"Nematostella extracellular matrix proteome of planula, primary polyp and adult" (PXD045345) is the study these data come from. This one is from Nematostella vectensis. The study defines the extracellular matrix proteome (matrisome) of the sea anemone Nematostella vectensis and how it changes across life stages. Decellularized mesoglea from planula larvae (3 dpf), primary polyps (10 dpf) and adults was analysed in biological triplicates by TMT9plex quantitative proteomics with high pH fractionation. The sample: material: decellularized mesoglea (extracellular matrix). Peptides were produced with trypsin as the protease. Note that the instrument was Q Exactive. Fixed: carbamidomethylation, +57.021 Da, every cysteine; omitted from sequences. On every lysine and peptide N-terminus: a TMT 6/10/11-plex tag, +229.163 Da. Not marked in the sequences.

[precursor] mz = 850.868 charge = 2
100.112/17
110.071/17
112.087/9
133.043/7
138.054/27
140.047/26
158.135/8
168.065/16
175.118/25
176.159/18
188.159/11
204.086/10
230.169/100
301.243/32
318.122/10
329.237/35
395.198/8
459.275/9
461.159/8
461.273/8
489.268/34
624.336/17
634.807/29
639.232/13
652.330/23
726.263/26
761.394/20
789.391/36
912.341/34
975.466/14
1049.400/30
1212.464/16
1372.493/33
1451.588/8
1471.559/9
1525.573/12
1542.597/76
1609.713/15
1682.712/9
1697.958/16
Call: VCYHWSGSCCR (confidence 99%)
Chemical formula: C68[13C]4H106N21[15N]O20S3; Share of listed intensity explained: 63%; Backbone bonds with an ion: 7 of 10; Order not shown by the fragments: G7-C10
Interpreted peaks: 110.07 -> Imm-H; 112.09 -> Imm-R-NH3; 133.04 -> Imm-C(cam); 175.12 -> y_1; 230.17 -> intact tag; 301.24 -> a_1; 318.12 -> y_2-NH3; 329.24 -> b_1; 461.16 -> CYH internal; 461.27 -> a_2; 489.27 -> b_2; 624.34 -> a_3; 639.23 -> y_5; 652.33 -> b_3; 726.26 -> y_6; 761.39 -> a_4; 789.39 -> b_4; 912.34 -> y_7; 975.47 -> b_5; 1049.40 -> y_8; 1212.46 -> y_9; 1372.49 -> y_10